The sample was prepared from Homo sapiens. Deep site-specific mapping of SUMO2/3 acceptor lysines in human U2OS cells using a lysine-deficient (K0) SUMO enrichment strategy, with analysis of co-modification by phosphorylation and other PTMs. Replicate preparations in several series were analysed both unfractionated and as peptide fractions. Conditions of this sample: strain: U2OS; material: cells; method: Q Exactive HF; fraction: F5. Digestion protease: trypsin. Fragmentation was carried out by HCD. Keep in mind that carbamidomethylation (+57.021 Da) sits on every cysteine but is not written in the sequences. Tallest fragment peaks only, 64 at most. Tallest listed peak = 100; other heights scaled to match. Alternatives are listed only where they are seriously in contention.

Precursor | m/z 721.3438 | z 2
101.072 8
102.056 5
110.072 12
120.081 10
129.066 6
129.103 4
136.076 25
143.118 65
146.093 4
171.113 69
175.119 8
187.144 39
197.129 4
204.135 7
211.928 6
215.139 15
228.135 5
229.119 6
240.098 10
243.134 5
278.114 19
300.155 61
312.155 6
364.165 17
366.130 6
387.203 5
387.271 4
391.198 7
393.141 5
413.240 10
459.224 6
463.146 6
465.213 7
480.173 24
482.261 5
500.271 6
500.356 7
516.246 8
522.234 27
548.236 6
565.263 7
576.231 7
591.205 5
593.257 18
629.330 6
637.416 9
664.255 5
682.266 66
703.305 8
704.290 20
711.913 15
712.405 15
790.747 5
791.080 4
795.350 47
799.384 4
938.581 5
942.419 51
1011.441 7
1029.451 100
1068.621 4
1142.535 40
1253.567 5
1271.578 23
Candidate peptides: {"AVELSFICGTCGK": "almost certain"}
Mods: only the fixed ones
Calculated monoisotopic mass: 1440.6741 Da
Error: -0.7 ppm
Explained intensity: 65%
Bond coverage: 10 of 12
Neutral mass: 1440.673 Da
Order not shown by the fragments: A1-V2, G12-K13
Fragment assignments:
204.135 → y2
364.165 → y3
465.213 → y4
522.234 → y5
682.266 → y6
795.350 → y7
942.419 → y8
1029.451 → y9
1142.535 → y10
1271.578 → y11
171.113 → b2
300.155 → b3
413.240 → b4
500.271 → b5
129.103 → y1-H2O
664.255 → y6-H2O
1011.441 → y9-H2O
1253.567 → y11-H2O
482.261 → b5-H2O
629.330 → b6-H2O
143.118 → a2
215.139 → internal EL-CO
229.119 → internal VE
243.134 → internal EL
102.056 → immonium E
120.081 → immonium F